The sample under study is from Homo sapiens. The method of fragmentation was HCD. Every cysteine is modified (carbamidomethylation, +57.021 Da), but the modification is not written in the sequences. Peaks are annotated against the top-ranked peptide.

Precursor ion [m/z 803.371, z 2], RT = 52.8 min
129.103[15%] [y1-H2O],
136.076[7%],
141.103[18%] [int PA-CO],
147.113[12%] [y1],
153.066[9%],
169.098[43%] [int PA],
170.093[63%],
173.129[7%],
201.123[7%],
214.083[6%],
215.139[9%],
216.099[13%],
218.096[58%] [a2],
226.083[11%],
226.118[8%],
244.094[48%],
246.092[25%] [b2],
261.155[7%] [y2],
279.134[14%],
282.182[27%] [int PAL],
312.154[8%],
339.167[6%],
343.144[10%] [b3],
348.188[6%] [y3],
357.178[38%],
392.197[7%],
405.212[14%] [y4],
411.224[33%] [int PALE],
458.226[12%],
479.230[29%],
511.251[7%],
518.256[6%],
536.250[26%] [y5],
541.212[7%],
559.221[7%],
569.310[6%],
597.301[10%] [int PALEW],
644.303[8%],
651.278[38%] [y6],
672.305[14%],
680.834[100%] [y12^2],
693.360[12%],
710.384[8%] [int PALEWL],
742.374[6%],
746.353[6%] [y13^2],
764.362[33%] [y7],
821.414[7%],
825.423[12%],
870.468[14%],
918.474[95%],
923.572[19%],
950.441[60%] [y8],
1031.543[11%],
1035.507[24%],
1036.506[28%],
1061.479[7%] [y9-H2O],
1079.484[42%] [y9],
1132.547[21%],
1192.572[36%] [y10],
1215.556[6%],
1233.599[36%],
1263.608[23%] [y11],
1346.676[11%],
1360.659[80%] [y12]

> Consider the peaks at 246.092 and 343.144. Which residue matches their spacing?
Difference 97.052, in line with proline (P) (residue mass 97.053).

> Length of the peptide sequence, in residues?
Peptide length = 14 residues.

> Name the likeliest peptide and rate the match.
NMPALEWLDMGSNK
Posterior probability: 0.99
Lower-ranked matches: none found

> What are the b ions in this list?
b2 and b3.

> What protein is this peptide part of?
Leucine-rich repeat-containing protein 39 (LRRC39, Q96DD0), residues 197 to 210.

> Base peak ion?
m/z 680.834 is due to y12^2, that is, the last 12 residues (PALEWLDMGSNK), charge 2+.

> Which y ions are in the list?
y1, y2, y3, y4, y5, y6, y7, y8, y9, y10, y11, y12 and y13.